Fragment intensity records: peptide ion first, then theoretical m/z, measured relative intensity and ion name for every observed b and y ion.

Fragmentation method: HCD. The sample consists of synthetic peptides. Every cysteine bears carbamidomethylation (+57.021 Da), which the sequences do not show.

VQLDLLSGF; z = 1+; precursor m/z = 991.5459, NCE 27
166.0863 3 y1
223.1077 2 y2
228.1343 56 b2
310.1397 11 y3
341.2183 26 b3
423.2238 9 y4
456.2453 76 b4
536.3079 11 y5
569.3293 100 b5
651.3348 3 y6
682.4134 63 b6
764.4189 11 y7
769.4454 25 b7
826.4669 11 b8
892.4775 2 y8

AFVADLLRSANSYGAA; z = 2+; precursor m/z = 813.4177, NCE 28
161.0921 27 y2
218.1135 33 y3
219.1128 100 b2
318.1812 75 b3
381.1768 30 y4
389.2183 20 b4
468.2089 13 y5
504.2453 20 b5
522.7955 3 b10²⁺
579.8170 18 b11²⁺
582.2518 10 y6
617.3293 27 b6
623.3329 51 b12²⁺
653.2889 5 y7
704.8646 5 b13²⁺
730.4134 14 b7
733.3754 32 b14²⁺
740.3210 5 y8
768.8939 6 b15²⁺
886.5145 54 b8
896.4221 44 y9
973.5466 17 b9
1009.5061 34 y10
1044.5836 60 b10
1122.5902 17 y11
1158.6266 52 b11
1237.6172 31 y12
1245.6586 65 b12
1308.6543 40 y13
1407.7227 15 y14
1408.7219 42 b13
1465.7434 19 b14

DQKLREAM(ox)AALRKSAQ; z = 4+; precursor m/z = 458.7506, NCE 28
147.0764 22 y1
244.0928 15 b2
421.2299 7 b7²⁺
449.9102 11 y12³⁺
487.6049 33 y13³⁺
494.7477 7 b8²⁺
496.2713 4 y9²⁺
530.3032 100 y14³⁺
562.6420 19 b15³⁺
572.9894 7 y15³⁺

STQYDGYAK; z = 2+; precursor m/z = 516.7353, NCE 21
147.1128 5 y1
189.0870 53 b2
218.1499 7 y2
317.1456 10 b3
381.2133 2 y3
422.6954 70 y7²⁺
438.2347 11 y4
473.2193 18 y8²⁺
480.2089 4 b4
553.2617 22 y5
595.2358 2 b5
716.3250 91 y6
815.3206 2 b7
844.3835 100 y7
886.3577 2 b8
945.4312 1 y8

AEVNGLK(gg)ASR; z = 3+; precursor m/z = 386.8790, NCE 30
175.1190 21 y1
201.0870 64 b2
262.1510 27 y2
288.1666 13 y4²⁺
300.1554 4 b3
333.1881 100 y3
344.7086 13 y5²⁺
373.2194 20 y6²⁺
430.2408 14 y7²⁺
479.7751 3 y8²⁺
575.3260 74 y4
688.4100 24 y5
745.4315 59 y6
859.4744 37 y7

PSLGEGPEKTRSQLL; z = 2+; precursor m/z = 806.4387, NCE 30
185.0921 39 b2
245.1860 7 y2
298.1761 16 b3
355.1976 16 b4
484.2402 37 b5
541.2617 9 b6
564.8222 24 y10²⁺
576.8040 7 b11²⁺
616.3777 14 y5
620.3200 10 b12²⁺
629.3435 14 y11²⁺
657.8542 43 y12²⁺
684.3493 34 b13²⁺
714.3963 77 y13²⁺
717.4254 30 y6
740.8914 62 b14²⁺
757.9123 71 y14²⁺
767.3570 7 b8
845.5203 21 y7
895.4520 6 b9
974.5629 4 y8
1071.6157 59 y9
1128.6372 100 y10
1152.6007 6 b11
1257.6797 20 y11
1314.7012 48 y12
1427.7853 10 y13
1514.8173 7 y14

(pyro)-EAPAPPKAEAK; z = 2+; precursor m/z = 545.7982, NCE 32
147.1128 15 y1
183.0764 2 b2
218.1499 19 y2
280.1292 70 b3
322.1923 2 y6²⁺
347.1925 2 y3
351.1663 21 b4
370.7187 100 y7²⁺
406.2372 2 y8²⁺
418.2296 6 y4
448.2191 2 b5
454.7636 40 y9²⁺
490.2822 1 y10²⁺
643.3774 26 y6
740.4301 92 y7
744.4039 3 b8
811.4672 11 y8
873.4465 11 b9
908.5200 2 y9
944.4836 3 b10

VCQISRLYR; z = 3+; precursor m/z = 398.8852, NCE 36
175.1190 50 y1
260.1064 4 b2
304.1874 2 y4²⁺
338.1823 16 y2
347.7034 14 y5²⁺
404.2454 16 y6²⁺
451.2664 26 y3
468.2747 44 y7²⁺
548.2900 100 y8²⁺
694.3995 4 y5
807.4835 2 y6

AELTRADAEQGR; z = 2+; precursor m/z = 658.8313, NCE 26
175.1190 11 y1
201.0870 13 b2
232.1404 3 y2
314.1711 7 b3
360.1990 43 y3
415.2187 2 b4
489.2416 3 y4
502.2494 4 y9²⁺
558.7914 100 y10²⁺
560.2787 77 y5
642.3569 3 b6
675.3057 9 y6
746.3428 15 y7
757.3839 70 b7
828.4210 4 b8
957.4636 27 b9
1085.5222 6 b10

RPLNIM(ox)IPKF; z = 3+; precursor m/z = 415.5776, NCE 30
166.0863 35 y1
241.1477 3 b4²⁺
254.1611 18 b2
294.1812 30 y2
297.6897 4 b5²⁺
367.2452 24 b3
371.2074 4 b6²⁺
382.7224 3 y6²⁺
391.2340 75 y3
481.2881 100 b4
504.3181 21 y4
594.3722 37 b5
651.3535 15 y5
741.4076 12 b6